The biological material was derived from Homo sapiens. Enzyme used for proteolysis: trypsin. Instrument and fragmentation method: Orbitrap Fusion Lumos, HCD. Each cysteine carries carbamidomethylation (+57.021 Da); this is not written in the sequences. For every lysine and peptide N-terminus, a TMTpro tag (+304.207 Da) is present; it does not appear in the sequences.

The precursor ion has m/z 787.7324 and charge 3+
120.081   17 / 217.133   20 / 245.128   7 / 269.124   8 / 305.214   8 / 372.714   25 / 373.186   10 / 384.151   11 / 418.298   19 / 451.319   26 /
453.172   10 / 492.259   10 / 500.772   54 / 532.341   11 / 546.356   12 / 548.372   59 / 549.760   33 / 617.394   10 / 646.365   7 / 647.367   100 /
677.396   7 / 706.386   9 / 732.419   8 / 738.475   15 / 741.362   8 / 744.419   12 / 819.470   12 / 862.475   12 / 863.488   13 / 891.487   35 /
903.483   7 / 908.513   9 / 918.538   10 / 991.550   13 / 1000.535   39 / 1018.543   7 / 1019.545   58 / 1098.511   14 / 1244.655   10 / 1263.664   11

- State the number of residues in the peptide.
  Number of residues: 15.

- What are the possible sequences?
  LNDPFQPFPGNDS[+79.9663]PK
Reliability: 99%

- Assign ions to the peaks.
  [(120.081, "Imm-F"), (217.133, "internal PF-28"), (245.128, "internal PF"), (269.124, "internal PGN"), (305.214, "tag ion"), (373.186, "internal PFQ"), (384.151, "internal PGND"), (418.298, "b(1)"), (451.319, "y(1)"), (500.772, "y(7)-98(2+)"), (532.341, "b(2)"), (548.372, "y(2)"), (549.760, "y(7)(2+)"), (617.394, "y(3)-98"), (647.367, "b(3)"), (732.419, "y(4)-98"), (744.419, "b(4)"), (863.488, "a(5)"), (891.487, "b(5)"), (903.483, "y(6)-98"), (991.550, "a(6)"), (1000.535, "y(7)-98"), (1019.545, "b(6)"), (1098.511, "y(7)"), (1244.655, "y(9)-98"), (1263.664, "b(8)")]

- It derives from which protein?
  Epidermal growth factor receptor substrate 15 (EPS15, P42566), residues 802 to 816.

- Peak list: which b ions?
  b1, b2, b3, b4, b5, b6 and b8.

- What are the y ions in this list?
  y1, y2 and y7.

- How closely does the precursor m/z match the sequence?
  Error in ppm: +2.3 (calculated m/z 787.7306).